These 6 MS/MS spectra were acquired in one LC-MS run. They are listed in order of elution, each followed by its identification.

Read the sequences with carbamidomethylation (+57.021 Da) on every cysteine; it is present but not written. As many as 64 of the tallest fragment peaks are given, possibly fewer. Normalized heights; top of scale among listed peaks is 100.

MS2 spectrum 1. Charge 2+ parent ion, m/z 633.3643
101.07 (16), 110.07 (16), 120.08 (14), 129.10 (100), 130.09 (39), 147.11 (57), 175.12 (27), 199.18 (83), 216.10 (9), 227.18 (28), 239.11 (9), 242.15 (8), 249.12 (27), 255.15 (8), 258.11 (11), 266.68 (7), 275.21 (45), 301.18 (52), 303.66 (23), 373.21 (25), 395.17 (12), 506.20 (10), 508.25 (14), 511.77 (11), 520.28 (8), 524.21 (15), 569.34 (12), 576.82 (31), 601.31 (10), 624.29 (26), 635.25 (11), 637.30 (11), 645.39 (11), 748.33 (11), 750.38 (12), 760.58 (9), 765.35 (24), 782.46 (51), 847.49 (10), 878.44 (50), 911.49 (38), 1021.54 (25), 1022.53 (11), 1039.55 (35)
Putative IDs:
1) ILQEHEQIKK (very strong)
Cleavages seen: 9 of 9
Species: Homo sapiens
Identified fragments: immonium Q = 101.07, immonium H = 110.07, y1-H2O = 129.10, y1-NH3 = 130.09, y1 = 147.11, a2 = 199.18, b2 = 227.18, int(LQ) = 242.15, int(QE) = 258.11, y2 = 275.21, int(QEH) = 395.17, int(LQEH) = 508.25, y8-NH3²⁺ = 511.77, y8²⁺ = 520.28, int(QEHE) = 524.21, y9²⁺ = 576.82, y5 = 645.39, b6 = 750.38, y6 = 782.46, b7 = 878.44, y7 = 911.49, y8-H2O = 1021.54, y8-NH3 = 1022.53, y8 = 1039.55

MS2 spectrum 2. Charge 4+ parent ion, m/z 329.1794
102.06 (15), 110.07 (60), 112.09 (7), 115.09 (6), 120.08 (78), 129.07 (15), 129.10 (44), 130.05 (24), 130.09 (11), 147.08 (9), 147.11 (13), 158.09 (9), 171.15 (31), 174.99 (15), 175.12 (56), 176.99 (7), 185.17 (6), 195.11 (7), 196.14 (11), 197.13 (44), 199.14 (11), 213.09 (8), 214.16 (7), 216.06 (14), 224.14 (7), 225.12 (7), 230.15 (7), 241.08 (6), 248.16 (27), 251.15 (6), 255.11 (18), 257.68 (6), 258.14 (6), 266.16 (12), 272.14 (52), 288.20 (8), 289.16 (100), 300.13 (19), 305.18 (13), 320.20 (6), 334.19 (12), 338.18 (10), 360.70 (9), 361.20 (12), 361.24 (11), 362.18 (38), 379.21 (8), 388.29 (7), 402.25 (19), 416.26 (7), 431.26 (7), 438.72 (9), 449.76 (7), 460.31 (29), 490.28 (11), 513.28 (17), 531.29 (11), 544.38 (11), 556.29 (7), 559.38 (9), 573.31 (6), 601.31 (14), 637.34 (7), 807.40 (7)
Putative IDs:
1) QIHKFEELNR (very strong)
Cleavages seen: 6 of 9
Identified fragments: immonium E = 102.06, immonium H = 110.07, immonium R-NH3 = 112.09, immonium F = 120.08, y1-NH3 = 158.09, y1 = 175.12, a2 = 214.16, b2-H2O = 224.14, b2-NH3 = 225.12, int(IH) = 251.15, int(HK) = 266.16, y2-NH3 = 272.14, y2 = 289.16, b3-H2O = 361.20, b3-NH3 = 362.18, b3 = 379.21, y3 = 402.25, b4-NH3 = 490.28, b8²⁺ = 513.28, y4 = 531.29, b5-NH3 = 637.34, y6 = 807.40

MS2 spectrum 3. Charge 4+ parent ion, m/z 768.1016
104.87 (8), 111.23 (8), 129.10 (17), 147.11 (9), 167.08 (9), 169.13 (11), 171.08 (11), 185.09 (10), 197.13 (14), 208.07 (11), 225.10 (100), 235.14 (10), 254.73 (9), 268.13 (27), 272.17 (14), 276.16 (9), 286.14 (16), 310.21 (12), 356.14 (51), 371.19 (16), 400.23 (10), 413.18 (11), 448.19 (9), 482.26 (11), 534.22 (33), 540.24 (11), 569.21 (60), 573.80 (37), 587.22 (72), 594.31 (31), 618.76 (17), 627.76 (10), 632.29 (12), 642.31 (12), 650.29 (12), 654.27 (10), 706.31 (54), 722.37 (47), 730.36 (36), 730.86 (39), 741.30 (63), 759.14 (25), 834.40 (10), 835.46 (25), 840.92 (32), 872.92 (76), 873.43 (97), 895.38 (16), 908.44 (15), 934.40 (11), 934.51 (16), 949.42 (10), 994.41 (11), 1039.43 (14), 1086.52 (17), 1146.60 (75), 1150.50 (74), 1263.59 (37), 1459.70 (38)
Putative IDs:
1) SHMSGSPGPGGSNTAPSTPVIGGSDKPGM[+15.9949]EEK (very strong)
Cleavages seen: 16 of 31
Species: Homo sapiens
Identified fragments: y1-H2O = 129.10, y1 = 147.11, int(SP-H2O) = 167.08, int(PV-CO) = 169.13, int(SP) = 185.09, int(PV) = 197.13, b2 = 225.10, int(PST-H2O) = 268.13, y2 = 276.16, int(PST) = 286.14, int(PVI) = 310.21, b3 = 356.14, int(PGGSN) = 413.18, b10²⁺ = 448.19, int(PSTPV) = 482.26, y4-H2O = 534.22, b6-H2O = 569.21, b6 = 587.22, b14-H2O²⁺ = 618.76, b14²⁺ = 627.76, y12²⁺ = 632.29, y6-CH4SO = 642.31, b15-H2O²⁺ = 654.27, y6 = 706.31, y14²⁺ = 730.36, y14²⁺ isotope = 730.86, b8 = 741.30, y7 = 834.40, y17-CH4SO²⁺ = 840.92, y17²⁺ = 872.92, y17²⁺ isotope = 873.43, b10 = 895.38, y18²⁺ = 908.44, b11-H2O = 934.40, y8 = 949.42, b12 = 1039.43, y11 = 1150.50, y12 = 1263.59, y14 = 1459.70

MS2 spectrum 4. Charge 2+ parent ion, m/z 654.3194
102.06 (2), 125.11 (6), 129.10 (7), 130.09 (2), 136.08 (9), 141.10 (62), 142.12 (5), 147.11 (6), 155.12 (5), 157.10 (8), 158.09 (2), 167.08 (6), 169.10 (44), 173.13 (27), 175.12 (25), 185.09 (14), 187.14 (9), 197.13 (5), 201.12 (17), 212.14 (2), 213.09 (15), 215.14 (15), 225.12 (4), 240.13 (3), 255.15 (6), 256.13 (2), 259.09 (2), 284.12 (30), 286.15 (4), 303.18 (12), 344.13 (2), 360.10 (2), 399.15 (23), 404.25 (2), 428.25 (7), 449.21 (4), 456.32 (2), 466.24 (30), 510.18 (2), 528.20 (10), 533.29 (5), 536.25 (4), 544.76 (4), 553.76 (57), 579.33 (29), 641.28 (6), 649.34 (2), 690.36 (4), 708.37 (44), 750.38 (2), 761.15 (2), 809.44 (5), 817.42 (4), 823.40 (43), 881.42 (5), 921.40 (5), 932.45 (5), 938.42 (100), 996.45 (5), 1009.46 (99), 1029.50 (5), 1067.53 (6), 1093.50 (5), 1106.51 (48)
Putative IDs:
1) ITPDMTLQNM[+15.9949]K (strong)
Cleavages seen: 7 of 10
Species: Homo sapiens
Identified fragments: y1-H2O = 129.10, y1-NH3 = 130.09, y1 = 147.11, a2 = 187.14, b2-H2O = 197.13, b2 = 215.14, y4 = 536.25, y5 = 649.34, y6 = 750.38, y7-CH4SO = 817.42, y7 = 881.42, y8-CH4SO = 932.45, y8 = 996.45, y9-CH4SO = 1029.50, y9 = 1093.50
Apparently also in the isolation window: LSPADDELYQR (2+), giving y1 = 175.12, b2 = 201.12, y2 = 303.18, y3 = 466.24, y4 = 579.33, y5 = 708.37, y6 = 823.40, y7 = 938.42, y8 = 1009.46, y9 = 1106.51

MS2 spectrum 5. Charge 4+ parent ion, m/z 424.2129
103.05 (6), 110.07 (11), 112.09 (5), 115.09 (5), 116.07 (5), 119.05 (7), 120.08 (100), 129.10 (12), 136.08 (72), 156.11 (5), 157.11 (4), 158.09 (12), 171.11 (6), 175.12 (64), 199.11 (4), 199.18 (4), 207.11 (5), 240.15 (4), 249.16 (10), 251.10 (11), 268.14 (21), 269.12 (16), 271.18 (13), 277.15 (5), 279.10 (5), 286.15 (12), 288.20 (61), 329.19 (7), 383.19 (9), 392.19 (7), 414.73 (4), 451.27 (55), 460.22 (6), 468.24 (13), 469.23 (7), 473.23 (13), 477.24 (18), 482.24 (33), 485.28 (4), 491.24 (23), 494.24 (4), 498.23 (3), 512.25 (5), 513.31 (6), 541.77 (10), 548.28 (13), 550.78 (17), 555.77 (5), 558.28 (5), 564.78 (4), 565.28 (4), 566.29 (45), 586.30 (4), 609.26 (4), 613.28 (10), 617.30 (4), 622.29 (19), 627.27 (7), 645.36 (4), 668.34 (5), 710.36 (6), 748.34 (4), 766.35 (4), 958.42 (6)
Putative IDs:
1) ERPEDRPTFDYLR (very strong)
Cleavages seen: 9 of 12
Species: Homo sapiens
Identified fragments: immonium R-NH3 = 112.09, immonium F = 120.08, immonium Y = 136.08, y1-H2O = 157.11, y1-NH3 = 158.09, int(PT-CO) = 171.11, y1 = 175.12, int(PT) = 199.11, int(YL-CO) = 249.16, int(DY-CO) = 251.10, b2-H2O = 268.14, b2-NH3 = 269.12, y2-NH3 = 271.18, int(YL) = 277.15, int(DY) = 279.10, b2 = 286.15, y2 = 288.20, b6-H2O²⁺ = 383.19, b6²⁺ = 392.19, y3 = 451.27, b8-H2O²⁺ = 482.24, b8²⁺ = 491.24, b4-H2O = 494.24, int(RPED) = 498.23, b4 = 512.25, y4-H2O = 548.28, b9-H2O²⁺ = 555.77, b9²⁺ = 564.78, b9²⁺ isotope = 565.28, y4 = 566.29, b5-H2O = 609.26, b10-H2O²⁺ = 613.28, b10²⁺ = 622.29, b5 = 627.27, b6-NH3 = 766.35

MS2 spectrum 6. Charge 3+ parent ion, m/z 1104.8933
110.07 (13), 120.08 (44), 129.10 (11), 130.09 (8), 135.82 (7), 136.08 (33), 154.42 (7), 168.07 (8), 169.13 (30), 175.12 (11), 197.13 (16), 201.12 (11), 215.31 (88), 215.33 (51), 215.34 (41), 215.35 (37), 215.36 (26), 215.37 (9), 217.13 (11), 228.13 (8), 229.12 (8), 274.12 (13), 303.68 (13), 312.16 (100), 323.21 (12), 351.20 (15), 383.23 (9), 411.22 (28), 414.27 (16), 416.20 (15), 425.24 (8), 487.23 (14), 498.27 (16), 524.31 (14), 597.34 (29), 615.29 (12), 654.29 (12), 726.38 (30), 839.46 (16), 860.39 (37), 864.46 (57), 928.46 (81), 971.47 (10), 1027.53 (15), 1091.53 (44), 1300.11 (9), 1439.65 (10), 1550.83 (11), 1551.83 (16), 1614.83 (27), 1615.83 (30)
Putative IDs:
1) AAMAAAQSGTPGPVFVELPVDVLYPYFM[+15.9949]VQK (strong)
Cleavages seen: 9 of 30
Species: Homo sapiens
Identified fragments: immonium F = 120.08, y1-H2O = 129.10, y1-NH3 = 130.09, immonium Y = 136.08, b3 = 274.12, int(PVD) = 312.16, int(PGPV) = 351.20, int(PVDV) = 411.22, b5 = 416.20, int(LPVD) = 425.24, b6 = 487.23, int(PGPVF) = 498.27, int(PVDVL) = 524.31, int(PGPVFV) = 597.34, b7 = 615.29, int(PYFM[+15.9949]V) = 654.29, b10 = 860.39, y14²⁺ = 864.46, y7 = 928.46, y8-CH4SO = 1027.53, y8 = 1091.53, y13-CH4SO = 1550.83, y13-CH4SO isotope = 1551.83, y13 = 1614.83, y13 isotope = 1615.83

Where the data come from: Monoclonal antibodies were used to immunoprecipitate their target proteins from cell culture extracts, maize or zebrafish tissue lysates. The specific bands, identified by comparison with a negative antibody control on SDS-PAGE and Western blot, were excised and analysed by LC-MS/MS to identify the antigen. Sample details: material: SDS-PAGE gel band of immunoprecipitate; treatment: immunoprecipitation with monoclonal antibody; extract: antibody pull-down, in-gel digest. The protease used was trypsin. Fragmentation | HCD.